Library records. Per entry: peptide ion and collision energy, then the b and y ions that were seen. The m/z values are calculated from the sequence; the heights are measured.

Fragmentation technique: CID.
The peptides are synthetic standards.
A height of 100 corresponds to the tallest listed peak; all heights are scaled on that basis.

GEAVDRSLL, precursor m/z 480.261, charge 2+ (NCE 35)
187.071=20.0 = b2
245.186=7.0 = y2
258.108=21.0 = b3
332.218=3.0 = y3
357.177=21.0 = b4
358.172=5.0 = b7++
387.229=20.0 = y7++
414.714=100.0 = b8++
451.751=42.0 = y8++
472.204=43.0 = b5
488.319=6.0 = y4
603.346=54.0 = y5
628.305=8.0 = b6
702.414=27.0 = y6
715.337=14.0 = b7
773.452=35.0 = y7
828.421=70.0 = b8

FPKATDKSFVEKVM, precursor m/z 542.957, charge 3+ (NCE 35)
245.128=10.0 = b2
249.127=11.4 = y2
303.170=2.9 = y5++
330.671=1.4 = b6++
373.223=8.6 = b3
376.704=2.9 = y6++
377.222=11.4 = y3
394.719=47.1 = b7++
420.220=18.6 = y7++
438.235=48.6 = b8++
444.261=11.4 = b4
484.268=48.6 = y8++
506.264=30.0 = y4
511.769=42.9 = b9++
561.303=17.1 = b10++
592.305=10.0 = y10++
605.333=50.0 = y5
625.824=18.6 = b11++
627.824=30.0 = y11++
660.335=30.0 = b6
689.872=87.1 = b12++
691.871=55.7 = y12++
739.406=100.0 = b13++
740.397=47.1 = y13++
752.401=30.0 = y6
788.430=45.7 = b7
839.433=34.3 = y7
875.462=2.9 = b8
1121.599=2.9 = b10

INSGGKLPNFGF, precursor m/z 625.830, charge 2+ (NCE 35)
223.108=6.0 = y2
228.134=24.0 = b2
315.166=10.0 = b3
370.176=8.0 = y3
372.188=2.0 = b4
384.224=1.0 = b8++
429.209=2.0 = b5
441.246=1.0 = b9++
468.751=1.0 = y9++
484.219=2.0 = y4
512.267=9.0 = y10++
514.780=28.0 = b10++
543.291=24.0 = b11++
557.304=20.0 = b6
569.288=18.0 = y11++
581.272=63.0 = y5
670.388=48.0 = b7
694.356=26.0 = y6
767.441=2.0 = b8
822.451=7.0 = y7
879.472=17.0 = y8
881.484=15.0 = b9
936.494=36.0 = y9
1023.526=100.0 = y10
1028.552=9.0 = b10
1085.574=3.0 = b11
1137.569=5.0 = y11

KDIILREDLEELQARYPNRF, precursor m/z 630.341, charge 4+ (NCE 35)
492.280=1.0 = b8++
582.817=2.0 = y9++
583.381=3.0 = b5
593.960=2.0 = y14+++
613.343=2.0 = b10++
645.994=1.0 = y15+++
647.339=2.0 = y10++
677.864=1.0 = b11++
683.689=4.0 = y16+++
711.860=3.0 = y11++
768.402=7.0 = y12++
785.092=2.0 = b19+++
798.436=100.0 = b13++

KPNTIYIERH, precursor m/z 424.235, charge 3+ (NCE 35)
156.077=12.0 = y1
156.593=3.0 = y2++
221.114=1.0 = y3++
226.155=4.0 = b2
277.656=15.0 = y4++
312.178=6.0 = y2
340.198=1.0 = b3
359.188=31.0 = y5++
415.742=28.0 = b7++
441.220=47.0 = y3
466.253=2.0 = y7++
480.263=2.0 = b8++
523.275=7.0 = y8++
554.305=100.0 = y4
558.314=29.0 = b9++
571.801=73.0 = y9++
717.368=29.0 = y5
959.520=1.0 = b8

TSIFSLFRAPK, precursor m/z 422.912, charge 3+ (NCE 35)
189.087=8.0 = b2
409.748=4.0 = y7++
483.282=42.0 = y8++
539.824=100.0 = y9++
583.340=11.0 = y10++

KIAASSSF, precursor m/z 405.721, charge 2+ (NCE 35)
166.086=59.0 = y1
242.186=8.0 = b2
253.118=23.0 = y2
313.223=25.0 = b3
323.182=4.0 = b7++
340.150=25.0 = y3
384.261=44.0 = b4
427.182=28.0 = y4
471.293=35.0 = b5
498.219=23.0 = y5
558.325=22.0 = b6
569.257=15.0 = y6
645.357=100.0 = b7

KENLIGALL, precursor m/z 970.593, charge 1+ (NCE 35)
372.188=1.0 = b3
485.272=6.0 = b4
598.356=29.0 = b5
599.413=2.0 = y6
655.377=6.0 = b6
713.456=1.0 = y7
726.414=42.0 = b7
839.499=100.0 = b8
842.498=1.0 = y8

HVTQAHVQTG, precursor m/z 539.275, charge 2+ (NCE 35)
237.135=22.0 = b2
305.146=7.0 = y3
338.182=12.0 = b3
387.206=17.0 = b7++
404.214=7.0 = y4
451.236=100.0 = b8++
466.241=4.0 = b4
470.746=2.0 = y9++
501.759=48.0 = b9++
612.310=4.0 = y6
674.337=15.0 = b6
740.369=4.0 = y7
773.405=29.0 = b7
841.416=33.0 = y8
940.485=9.0 = y9

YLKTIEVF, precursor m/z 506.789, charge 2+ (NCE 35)
166.086=38.0 = y1
265.155=19.0 = y2
277.155=17.0 = b2
374.716=3.0 = b6++
394.197=6.0 = y3
405.250=4.0 = b3
424.250=33.0 = b7++
608.329=3.0 = y5
619.381=10.0 = b5
736.424=45.0 = y6
748.424=38.0 = b6
847.492=100.0 = b7
849.508=3.0 = y7

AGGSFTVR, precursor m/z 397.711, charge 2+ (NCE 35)
129.066=34.9 = b2
175.119=42.8 = y1
186.087=14.3 = b3
261.655=6.3 = y4++
273.119=33.3 = b4
274.187=31.7 = y2
305.171=4.8 = y5++
333.682=98.4 = y6++
362.193=17.5 = y7++
375.235=79.3 = y3
420.188=25.4 = b5
521.235=7.9 = b6
522.303=100.0 = y4
609.336=19.0 = y5
620.304=11.1 = b7
666.357=74.6 = y6
723.378=25.4 = y7